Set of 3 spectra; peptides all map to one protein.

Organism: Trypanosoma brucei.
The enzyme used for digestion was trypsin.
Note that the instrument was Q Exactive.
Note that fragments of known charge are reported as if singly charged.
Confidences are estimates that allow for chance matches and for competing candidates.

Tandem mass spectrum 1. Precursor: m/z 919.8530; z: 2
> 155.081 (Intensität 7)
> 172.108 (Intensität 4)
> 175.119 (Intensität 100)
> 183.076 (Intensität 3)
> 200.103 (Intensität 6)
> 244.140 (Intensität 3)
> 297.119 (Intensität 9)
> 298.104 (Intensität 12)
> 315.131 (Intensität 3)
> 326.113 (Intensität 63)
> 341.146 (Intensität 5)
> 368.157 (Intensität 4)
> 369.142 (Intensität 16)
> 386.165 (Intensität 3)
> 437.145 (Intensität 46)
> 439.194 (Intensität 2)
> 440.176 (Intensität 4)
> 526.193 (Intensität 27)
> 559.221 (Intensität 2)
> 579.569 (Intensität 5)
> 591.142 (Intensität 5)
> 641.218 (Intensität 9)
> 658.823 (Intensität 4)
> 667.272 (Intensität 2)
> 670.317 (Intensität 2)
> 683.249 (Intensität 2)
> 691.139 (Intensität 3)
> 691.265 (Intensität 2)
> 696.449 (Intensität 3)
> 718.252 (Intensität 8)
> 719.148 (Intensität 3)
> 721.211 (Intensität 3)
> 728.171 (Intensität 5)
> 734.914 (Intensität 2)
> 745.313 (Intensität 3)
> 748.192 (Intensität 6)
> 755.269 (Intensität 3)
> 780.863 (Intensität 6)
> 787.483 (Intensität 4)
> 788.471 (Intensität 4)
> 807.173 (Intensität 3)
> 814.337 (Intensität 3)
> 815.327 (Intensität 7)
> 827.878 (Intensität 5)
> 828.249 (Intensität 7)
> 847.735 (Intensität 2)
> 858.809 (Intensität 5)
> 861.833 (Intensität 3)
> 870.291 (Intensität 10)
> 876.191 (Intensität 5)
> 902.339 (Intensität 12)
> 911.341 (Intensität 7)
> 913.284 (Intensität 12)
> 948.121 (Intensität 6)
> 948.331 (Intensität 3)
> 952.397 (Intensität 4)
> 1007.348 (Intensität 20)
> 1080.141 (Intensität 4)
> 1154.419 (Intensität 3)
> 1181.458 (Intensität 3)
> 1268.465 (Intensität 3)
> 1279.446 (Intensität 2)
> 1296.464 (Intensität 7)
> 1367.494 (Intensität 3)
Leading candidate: QADAANNFHDNDAEC(triox)R - very likely, 90%
Fragment ions: a2 172.108, y1 175.119, b2-NH3 183.076, b2 200.103, b3-H2O 297.119, b3-NH3 298.104, b3 315.131, y2 326.113, b4-H2O 368.157, b4-NH3 369.142, b4 386.165, y3-H2O 437.145, b5-H2O 439.194, b5-NH3 440.176, y4 526.193, y5 641.218, y6 755.269, b8-NH3 815.327, y7 870.291, prec-NH3^2+ 911.341, b9-NH3 952.397, y8 1007.348, y9 1154.419, b11-NH3 1181.458, y10 1268.465

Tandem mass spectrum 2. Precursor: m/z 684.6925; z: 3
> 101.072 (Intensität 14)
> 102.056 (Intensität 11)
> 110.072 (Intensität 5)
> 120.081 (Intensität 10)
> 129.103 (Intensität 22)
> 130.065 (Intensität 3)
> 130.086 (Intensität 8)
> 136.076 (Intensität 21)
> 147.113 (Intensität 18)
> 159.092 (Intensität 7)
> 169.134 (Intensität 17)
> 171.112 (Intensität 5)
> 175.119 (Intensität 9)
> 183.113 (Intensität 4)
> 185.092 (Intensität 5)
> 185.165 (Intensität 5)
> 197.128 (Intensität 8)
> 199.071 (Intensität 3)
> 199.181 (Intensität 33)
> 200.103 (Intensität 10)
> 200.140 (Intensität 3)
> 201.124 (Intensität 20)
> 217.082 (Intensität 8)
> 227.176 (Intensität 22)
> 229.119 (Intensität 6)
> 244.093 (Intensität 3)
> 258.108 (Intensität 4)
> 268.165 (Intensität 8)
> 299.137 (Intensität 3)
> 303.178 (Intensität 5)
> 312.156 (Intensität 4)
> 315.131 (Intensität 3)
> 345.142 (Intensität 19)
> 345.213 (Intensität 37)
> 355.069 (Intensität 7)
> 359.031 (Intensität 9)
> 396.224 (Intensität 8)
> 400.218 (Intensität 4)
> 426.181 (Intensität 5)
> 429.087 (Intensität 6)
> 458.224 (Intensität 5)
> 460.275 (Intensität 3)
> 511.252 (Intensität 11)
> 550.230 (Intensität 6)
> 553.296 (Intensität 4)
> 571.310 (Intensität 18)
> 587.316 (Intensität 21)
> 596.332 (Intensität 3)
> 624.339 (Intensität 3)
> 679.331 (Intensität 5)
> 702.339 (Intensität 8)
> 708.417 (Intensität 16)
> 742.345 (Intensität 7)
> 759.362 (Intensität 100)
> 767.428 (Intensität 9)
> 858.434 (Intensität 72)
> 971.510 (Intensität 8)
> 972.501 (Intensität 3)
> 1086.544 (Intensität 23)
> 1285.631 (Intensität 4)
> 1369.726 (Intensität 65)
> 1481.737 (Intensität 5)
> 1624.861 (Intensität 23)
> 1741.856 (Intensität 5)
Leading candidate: LISEQPVAQN(deam)LVGDNQPTK - very likely, 95%
Fragment ions: immonium Q 101.072, immonium E 102.056, y1-H2O 129.103, y1-NH3 130.086, y1 147.113, int. PV-CO 169.134, int. VA 171.112, int. IS-H2O 183.113, int. PV 197.128, int. SE-H2O 199.071, a2 199.181, int. AQ 200.103, int. IS 201.124, int. SE 217.082, b2 227.176, int. N(deam)L 229.119, int. QN(deam) 244.093, int. EQ 258.108, int. PVA 268.165, int. AQN(deam) 315.131, int. SEQ 345.142, y3 345.213, int. QPVA 396.224, int. ISEQ 458.224, int. PVAQN(deam) 511.252, b5-H2O 553.296, b5 571.310, y5 587.316, int. PVAQN(deam)L 624.339, y6 702.339, y7-NH3 742.345, y7 759.362, b7 767.428, y8 858.434, y9 971.510, y10 1086.544, y12 1285.631, y14 1481.737

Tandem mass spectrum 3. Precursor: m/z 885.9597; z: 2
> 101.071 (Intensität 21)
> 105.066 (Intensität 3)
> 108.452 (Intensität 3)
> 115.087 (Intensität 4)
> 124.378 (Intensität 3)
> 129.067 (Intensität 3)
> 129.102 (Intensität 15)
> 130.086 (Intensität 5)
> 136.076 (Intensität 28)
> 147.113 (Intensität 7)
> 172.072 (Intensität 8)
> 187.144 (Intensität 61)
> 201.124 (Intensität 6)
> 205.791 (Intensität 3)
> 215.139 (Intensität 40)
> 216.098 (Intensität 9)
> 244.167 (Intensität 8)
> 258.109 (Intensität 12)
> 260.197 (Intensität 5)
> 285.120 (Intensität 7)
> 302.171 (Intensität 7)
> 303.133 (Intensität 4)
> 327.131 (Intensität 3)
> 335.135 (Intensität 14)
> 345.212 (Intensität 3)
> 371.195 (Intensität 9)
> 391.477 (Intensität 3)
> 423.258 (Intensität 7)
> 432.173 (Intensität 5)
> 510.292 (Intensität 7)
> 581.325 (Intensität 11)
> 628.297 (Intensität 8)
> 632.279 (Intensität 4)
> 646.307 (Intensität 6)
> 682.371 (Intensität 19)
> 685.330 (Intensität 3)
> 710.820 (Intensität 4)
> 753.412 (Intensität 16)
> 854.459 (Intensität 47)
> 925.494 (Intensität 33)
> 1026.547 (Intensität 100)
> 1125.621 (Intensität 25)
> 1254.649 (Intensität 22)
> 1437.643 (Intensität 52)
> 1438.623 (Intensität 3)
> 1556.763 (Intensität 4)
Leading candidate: TLSSQEVTATATASYLK - near certain, 99%
Fragment ions: immonium Q 101.071, y1-H2O 129.102, y1-NH3 130.086, immonium Y 136.076, y1 147.113, a2 187.144, int. LS 201.124, b2 215.139, int. SQ 216.098, int. QE 258.109, y2 260.197, b3 302.171, b4-H2O 371.195, y3 423.258, int. SSQE 432.173, y4 510.292, y5 581.325, b6-H2O 628.297, b6 646.307, y6 682.371, y7 753.412, y8 854.459, y9 925.494, y10 1026.547, y11 1125.621, y12 1254.649, y15 1556.763

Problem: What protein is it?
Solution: Variant surface glycoprotein MITAT 1.2 (P26332).

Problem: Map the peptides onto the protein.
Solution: TLSSQEVTATATASYLK (112-128), QADAANNFHDNDAECR (199-214), LISEQPVAQNLVGDNQPTK (341-359).

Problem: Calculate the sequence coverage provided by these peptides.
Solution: Covered: 52 of 476 residues = 11%.